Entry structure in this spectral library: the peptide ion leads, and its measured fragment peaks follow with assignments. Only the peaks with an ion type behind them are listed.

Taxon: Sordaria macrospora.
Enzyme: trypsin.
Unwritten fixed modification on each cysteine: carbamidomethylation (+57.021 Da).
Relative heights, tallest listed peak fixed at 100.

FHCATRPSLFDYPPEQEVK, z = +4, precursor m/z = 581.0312
[
246.180 = 6 [y2];
257.140 = 9 [a2];
285.134 = 57 [b2];
355.162 = 8 [int PEQ];
445.164 = 10 [b3];
484.203 = 15 [int PEQE];
503.280 = 7 [y4];
560.267 = 3 [int PSLFD];
583.272 = 9 [int PEQEV];
632.327 = 6 [y5];
729.377 = 100 [y6];
748.336 = 3 [b12(2+)];
773.350 = 7 [b6];
826.433 = 59 [y7];
1070.512 = 3 [b9];
1332.621 = 68 [b11]
]
Match probability: 99%